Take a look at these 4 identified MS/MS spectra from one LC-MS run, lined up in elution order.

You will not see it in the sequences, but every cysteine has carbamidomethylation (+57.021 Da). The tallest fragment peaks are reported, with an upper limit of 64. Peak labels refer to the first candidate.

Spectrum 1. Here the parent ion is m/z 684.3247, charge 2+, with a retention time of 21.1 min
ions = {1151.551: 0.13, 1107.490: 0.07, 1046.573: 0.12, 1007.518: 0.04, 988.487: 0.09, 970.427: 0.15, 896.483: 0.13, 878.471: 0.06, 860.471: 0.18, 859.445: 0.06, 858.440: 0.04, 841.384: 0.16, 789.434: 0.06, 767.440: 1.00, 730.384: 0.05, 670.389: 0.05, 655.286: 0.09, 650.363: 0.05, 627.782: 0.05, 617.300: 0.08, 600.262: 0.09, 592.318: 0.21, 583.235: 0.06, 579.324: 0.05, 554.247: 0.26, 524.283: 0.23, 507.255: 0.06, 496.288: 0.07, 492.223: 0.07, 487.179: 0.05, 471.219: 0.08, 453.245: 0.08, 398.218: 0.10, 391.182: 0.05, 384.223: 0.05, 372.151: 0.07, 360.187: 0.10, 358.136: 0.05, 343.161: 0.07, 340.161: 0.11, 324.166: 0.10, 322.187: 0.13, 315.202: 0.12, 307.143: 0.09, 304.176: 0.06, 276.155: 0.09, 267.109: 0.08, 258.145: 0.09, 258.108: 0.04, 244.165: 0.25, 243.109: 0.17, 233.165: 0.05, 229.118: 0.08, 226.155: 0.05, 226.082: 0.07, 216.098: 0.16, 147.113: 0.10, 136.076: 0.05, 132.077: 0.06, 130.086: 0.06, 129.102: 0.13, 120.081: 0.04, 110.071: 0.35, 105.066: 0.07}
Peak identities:
110.071 → immonium H
554.247 → y9(2+)
841.384 → y7
970.427 → y8
129.102 → y1-18
147.113 → y1
398.218 → b3
655.286 → y5
307.143 → y2
1107.490 → y9
492.223 → y4
130.086 → y1-17
136.076 → immonium Y
233.165 → a2
627.782 → y10(2+)
120.081 → immonium F
Plausible peptides: {"IFHESVYGQCK": "confident"}
Share of listed intensity explained: 26%
Observed mass: 1366.635 Da
Further peaks fit a co-eluting peptide: LDNQEPGGQIAPK (2+), giving b2 229.118, y2 244.165, y3 315.202, b3 343.161, b4 471.219, b5 600.262, y7 670.389, y8 767.440, y9 896.483

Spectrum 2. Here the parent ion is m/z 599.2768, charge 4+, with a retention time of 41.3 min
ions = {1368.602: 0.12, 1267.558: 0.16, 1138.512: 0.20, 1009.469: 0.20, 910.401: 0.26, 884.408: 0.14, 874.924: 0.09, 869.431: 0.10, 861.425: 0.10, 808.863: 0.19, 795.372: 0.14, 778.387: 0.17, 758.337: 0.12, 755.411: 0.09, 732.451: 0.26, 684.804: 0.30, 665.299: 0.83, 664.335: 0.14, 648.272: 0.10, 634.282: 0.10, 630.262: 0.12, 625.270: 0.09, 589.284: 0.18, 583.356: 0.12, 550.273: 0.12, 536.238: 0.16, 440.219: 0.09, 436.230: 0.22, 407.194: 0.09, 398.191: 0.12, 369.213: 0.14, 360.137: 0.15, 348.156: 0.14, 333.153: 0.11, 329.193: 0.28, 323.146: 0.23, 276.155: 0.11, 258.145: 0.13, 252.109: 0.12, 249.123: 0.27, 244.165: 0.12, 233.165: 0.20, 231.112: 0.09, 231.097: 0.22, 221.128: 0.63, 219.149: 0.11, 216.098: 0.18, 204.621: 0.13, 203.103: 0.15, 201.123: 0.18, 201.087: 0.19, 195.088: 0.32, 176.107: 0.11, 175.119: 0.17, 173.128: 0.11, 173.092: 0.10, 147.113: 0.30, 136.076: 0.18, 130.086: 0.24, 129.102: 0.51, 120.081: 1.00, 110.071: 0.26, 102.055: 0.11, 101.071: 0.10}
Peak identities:
120.081 → immonium F
665.299 → b7
221.128 → int TF-28
129.102 → y1-18
195.088 → b2
684.804 → y11(2+)
147.113 → y1
249.123 → int TF
910.401 → y7
110.071 → immonium H
130.086 → y1-17
323.146 → b4
436.230 → b5
231.097 → int TE
1138.512 → y9
1009.469 → y8
808.863 → y13(2+)
778.387 → b8
1267.558 → y10
536.238 → y4
203.103 → int TE-28
360.137 → int TEE
795.372 → y6
664.335 → y5
258.145 → y2-18
1368.602 → y11
758.337 → y12(2+)
398.191 → y6(2+)
252.109 → b3
550.273 → b6
102.055 → immonium E
276.155 → y2
333.153 → b7(2+)
648.272 → b7-17
861.425 → b9-18
634.282 → y10(2+)
231.112 → int TF-18
407.194 → y3
625.270 → y10-18(2+)
440.219 → b9(2+)
Plausible peptides: {"GHGAINDLTFTEEVDMKEMEK": "confident"}
Share of listed intensity explained: 72%
Observed mass: 2393.078 Da

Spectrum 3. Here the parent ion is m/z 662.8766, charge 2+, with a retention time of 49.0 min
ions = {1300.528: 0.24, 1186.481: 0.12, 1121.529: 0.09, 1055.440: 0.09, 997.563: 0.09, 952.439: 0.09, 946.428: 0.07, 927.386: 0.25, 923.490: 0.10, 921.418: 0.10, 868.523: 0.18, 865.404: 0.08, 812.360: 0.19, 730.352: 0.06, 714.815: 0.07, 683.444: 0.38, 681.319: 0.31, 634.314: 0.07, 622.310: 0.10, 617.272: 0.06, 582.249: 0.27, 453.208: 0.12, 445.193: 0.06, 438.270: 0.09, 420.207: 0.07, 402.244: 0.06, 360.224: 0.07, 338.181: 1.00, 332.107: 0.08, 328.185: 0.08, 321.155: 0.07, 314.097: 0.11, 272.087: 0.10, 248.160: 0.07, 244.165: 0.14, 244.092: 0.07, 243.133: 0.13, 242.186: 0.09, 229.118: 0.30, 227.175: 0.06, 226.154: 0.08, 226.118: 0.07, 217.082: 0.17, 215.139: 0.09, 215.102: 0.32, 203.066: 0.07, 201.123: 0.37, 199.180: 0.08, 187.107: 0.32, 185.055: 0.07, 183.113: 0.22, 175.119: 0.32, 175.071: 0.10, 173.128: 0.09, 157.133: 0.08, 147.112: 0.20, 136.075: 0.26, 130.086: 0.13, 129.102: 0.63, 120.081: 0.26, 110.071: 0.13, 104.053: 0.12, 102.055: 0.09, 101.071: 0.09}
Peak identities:
129.102 → y1-18
683.444 → y6
215.102 → b2
187.107 → a2
147.112 → y1
868.523 → y8
130.086 → y1-17
101.071 → immonium Q
997.563 → y9
102.055 → immonium E
328.185 → b3
360.224 → y3
Plausible peptides: {"DVLEGQPLLNVK": "confident"}
Share of listed intensity explained: 25%
Observed mass: 1323.739 Da
Further peaks fit a co-eluting peptide: LDSELKNMQDMVEDYR (3+), giving y1 175.119, b2 229.118, y2 338.181, b4 445.193, y3 453.208, y4 582.249, y5 681.319, y6 812.360, y7 927.386, y8 1055.440, y9 1186.481, y10 1300.528

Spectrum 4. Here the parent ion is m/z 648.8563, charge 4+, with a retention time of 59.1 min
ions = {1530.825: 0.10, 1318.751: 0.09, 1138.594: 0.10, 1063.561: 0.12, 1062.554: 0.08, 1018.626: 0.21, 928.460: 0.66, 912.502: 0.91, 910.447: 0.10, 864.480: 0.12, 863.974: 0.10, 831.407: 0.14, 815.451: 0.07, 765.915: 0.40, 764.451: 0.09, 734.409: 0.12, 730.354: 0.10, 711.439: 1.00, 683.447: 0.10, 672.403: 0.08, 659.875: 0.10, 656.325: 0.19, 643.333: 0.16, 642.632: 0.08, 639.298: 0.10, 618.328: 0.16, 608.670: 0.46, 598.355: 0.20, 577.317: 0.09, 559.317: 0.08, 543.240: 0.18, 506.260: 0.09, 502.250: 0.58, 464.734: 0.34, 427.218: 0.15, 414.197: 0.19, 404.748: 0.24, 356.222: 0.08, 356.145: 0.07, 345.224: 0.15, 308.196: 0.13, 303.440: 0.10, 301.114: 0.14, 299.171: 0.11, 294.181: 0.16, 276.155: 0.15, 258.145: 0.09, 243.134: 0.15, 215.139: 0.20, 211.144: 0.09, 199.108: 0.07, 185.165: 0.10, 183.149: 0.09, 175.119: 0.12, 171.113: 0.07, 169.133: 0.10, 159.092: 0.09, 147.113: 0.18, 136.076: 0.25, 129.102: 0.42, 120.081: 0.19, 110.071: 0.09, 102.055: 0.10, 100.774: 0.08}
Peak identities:
912.502 → y16(2+)
608.670 → y16(3+)
215.139 → a2
414.197 → int DANL
656.325 → b6
120.081 → immonium F
543.240 → b5
294.181 → int PPV
243.134 → b2
345.224 → y3
301.114 → int DAN
308.196 → int IPP
864.480 → y15(2+) isotope
175.119 → y1
299.171 → int ANL
659.875 → y11(2+)
102.055 → immonium E
863.974 → y15(2+)
639.298 → b6-17
1318.751 → y11
506.260 → int PPVPD
672.403 → y6
559.317 → y5
1062.554 → y9
815.451 → y14(2+)
Plausible peptides: {"IEDANLIPPVPDKKFQDLVDAVR": "confident"}
Share of listed intensity explained: 37%
Observed mass: 2591.396 Da

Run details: Digestion was done with trypsin. Analysis was carried out on Q Exactive HF-X.